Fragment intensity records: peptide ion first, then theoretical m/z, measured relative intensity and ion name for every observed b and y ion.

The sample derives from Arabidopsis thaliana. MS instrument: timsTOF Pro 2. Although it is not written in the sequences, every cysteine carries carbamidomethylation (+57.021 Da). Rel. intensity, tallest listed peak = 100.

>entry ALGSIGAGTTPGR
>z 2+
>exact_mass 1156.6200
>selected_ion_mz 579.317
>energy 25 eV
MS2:
329.182: 15% [b4]
329.193: 17% [y3]
430.241: 15% [y4]
442.266: 13% [b5]
499.287: 9% [b6]
531.289: 26% [y5]
570.325: 25% [b7]
588.310: 22% [y6]
627.346: 15% [b8]
659.347: 13% [y7]
716.369: 100% [y8]
829.441: 13% [b10]
829.453: 14% [y9]
916.485: 16% [y10]
973.506: 18% [y11]

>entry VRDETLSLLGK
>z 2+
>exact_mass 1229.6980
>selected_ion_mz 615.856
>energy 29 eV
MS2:
317.218: 59% [y3]
430.302: 65% [y4]
500.246: 73% [b4]
601.294: 40% [b5]
714.378: 55% [b6]
801.410: 80% [b7]
914.494: 32% [b8]
975.536: 49% [y9]
1027.578: 98% [b9]
1084.600: 100% [b10]

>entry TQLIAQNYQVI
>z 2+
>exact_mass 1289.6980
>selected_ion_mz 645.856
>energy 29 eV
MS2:
230.114: 43% [b2]
231.170: 100% [y2]
343.198: 44% [b3]
456.282: 52% [b4]
527.319: 45% [b5]
769.420: 40% [b7]
932.484: 44% [b8]
1060.542: 28% [b9]
1159.611: 43% [b10]

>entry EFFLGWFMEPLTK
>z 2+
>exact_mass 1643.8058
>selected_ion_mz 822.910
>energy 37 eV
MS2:
277.118: 66% [b2]
424.187: 77% [b3]
458.297: 100% [y4]
537.271: 79% [b4]
594.292: 57% [b5]
718.380: 64% [y6]
780.372: 44% [b6]
865.449: 43% [y7]
927.440: 22% [b7]
1051.528: 37% [y8]
1058.480: 51% [b8]
1108.550: 54% [y9]
1221.634: 36% [y10]
1368.702: 54% [y11]

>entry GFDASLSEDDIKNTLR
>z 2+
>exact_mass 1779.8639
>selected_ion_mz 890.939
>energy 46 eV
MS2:
320.124: 100% [b3]
389.251: 62% [y3]
391.161: 74% [b4]
478.193: 38% [b5]
591.277: 52% [b6]
631.389: 62% [y5]
744.473: 42% [y6]
859.500: 45% [y7]
974.527: 37% [y8]
1103.569: 60% [y9]
1150.490: 35% [b11]
1190.601: 41% [y10]
1303.685: 55% [y11]
1390.717: 46% [y12]
1576.781: 61% [y14]

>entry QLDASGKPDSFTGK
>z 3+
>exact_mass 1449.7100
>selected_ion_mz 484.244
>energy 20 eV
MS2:
376.185: 66% [y7^2]
452.250: 58% [y4]
512.259: 100% [y10^2]
539.282: 50% [y5]
547.777: 53% [y11^2]
605.291: 41% [y12^2]
654.309: 33% [y6]
751.362: 43% [y7]

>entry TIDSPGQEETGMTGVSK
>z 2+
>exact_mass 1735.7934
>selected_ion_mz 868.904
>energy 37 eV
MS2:
234.145: 83% [y2]
330.166: 100% [b3]
417.198: 82% [b4]
622.323: 50% [y6]
780.392: 6% [y8]
909.435: 76% [y9]
1038.477: 6% [y10]
1166.536: 53% [y11]
1223.557: 48% [y12]
1503.663: 31% [b15]

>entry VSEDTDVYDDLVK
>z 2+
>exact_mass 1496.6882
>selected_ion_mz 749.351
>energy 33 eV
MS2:
431.177: 100% [b4]
532.225: 55% [b5]
589.319: 65% [y5]
647.252: 39% [b6]
752.383: 43% [y6]
851.451: 66% [y7]
966.478: 63% [y8]
1067.526: 43% [y9]
1182.552: 51% [y10]
1351.590: 33% [b12]
1398.627: 38% [y12]

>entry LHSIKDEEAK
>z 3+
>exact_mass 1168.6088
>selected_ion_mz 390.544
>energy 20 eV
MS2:
251.150: 58% [b2]
338.182: 47% [b3]
460.240: 100% [y8^2]
476.235: 64% [y4]
512.259: 67% [b9^2]
528.770: 84% [y9^2]
591.262: 50% [y5]
719.357: 81% [y6]
832.441: 74% [y7]
919.473: 100% [y8]

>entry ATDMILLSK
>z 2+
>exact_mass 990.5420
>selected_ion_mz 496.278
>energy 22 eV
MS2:
288.119: 59% [b3]
460.313: 64% [y4]
573.397: 100% [y5]
704.438: 32% [y6]
819.464: 62% [y7]

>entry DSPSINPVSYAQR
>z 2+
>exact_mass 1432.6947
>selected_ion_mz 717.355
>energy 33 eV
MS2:
300.119: 50% [b3]
387.151: 43% [b4]
614.278: 58% [b6]
624.310: 37% [y5]
820.431: 100% [y7]
897.431: 46% [b9]
934.474: 62% [y8]
1047.558: 5% [y9]
1134.590: 37% [y10]